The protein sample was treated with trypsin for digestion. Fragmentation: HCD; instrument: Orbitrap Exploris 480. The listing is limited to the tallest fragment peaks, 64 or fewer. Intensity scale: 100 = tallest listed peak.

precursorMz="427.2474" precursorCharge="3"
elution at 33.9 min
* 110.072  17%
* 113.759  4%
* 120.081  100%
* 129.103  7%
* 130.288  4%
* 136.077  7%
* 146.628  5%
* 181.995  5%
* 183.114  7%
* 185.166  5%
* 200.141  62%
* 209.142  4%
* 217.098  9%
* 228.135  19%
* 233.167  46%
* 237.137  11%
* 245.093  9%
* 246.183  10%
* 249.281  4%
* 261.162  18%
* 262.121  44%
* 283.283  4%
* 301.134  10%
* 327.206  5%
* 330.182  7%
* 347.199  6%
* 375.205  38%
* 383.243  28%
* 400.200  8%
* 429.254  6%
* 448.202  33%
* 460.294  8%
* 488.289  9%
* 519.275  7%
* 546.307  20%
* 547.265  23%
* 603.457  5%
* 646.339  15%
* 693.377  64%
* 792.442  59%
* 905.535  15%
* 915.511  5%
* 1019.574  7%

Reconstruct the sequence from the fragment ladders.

The neutral mass is 1278.720 Da for the 3+ precursor at m/z 427.2474.

y ions: C-terminus first, starting mass water plus a proton (19.018):
y2 246.183: +227.165 = a gap (could be K + V, in either order)
y3 383.243: +137.060 = H
y4 546.307: +163.064 = Y
y5 693.377: +147.070 = F
y6 792.442: +99.065 = V
y7 905.535: +113.093 = L/I
y8 1019.574: +114.039 = N
From the final y ion to the full peptide (MH+): 260.15 = a gap (could be F + L/I, in either order)

Take a proton (1.007) as the start and read the b series from the N-terminus:
b2 261.162: +260.155 = a gap (could be F + L/I, in either order)
b3 375.205: +114.043 = N
b4 488.289: +113.084 = L/I

Sequence with mass gaps: [260.155 Da]NLVFYH[227.165 Da]. Read L as L or I.

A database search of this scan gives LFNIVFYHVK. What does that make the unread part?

LF weighs 260.152, for the gap of 260.155.
VK weighs 227.163, for the gap of 227.165.
The peptide's calculated mass is 1278.712 Da.

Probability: 0.99
Peaks accounted for: 246.18 (y2), 383.24 (y3), 546.31 (y4), 693.38 (y5), 792.44 (y6), 905.54 (y7), 1019.57 (y8), 261.16 (b2), 375.21 (b3), 488.29 (b4), 129.10 (y1-H2O), 233.17 (a2), 460.29 (a4), 200.14 (internal NI-CO), 209.14 (internal HV-CO), 228.14 (internal NI), 237.14 (internal HV), 262.12 (internal FN), 301.13 (internal YH), 327.21 (internal NIV), 400.20 (internal YHV), 448.20 (internal FYH), 110.07 (immonium H), 120.08 (immonium F), 136.08 (immonium Y)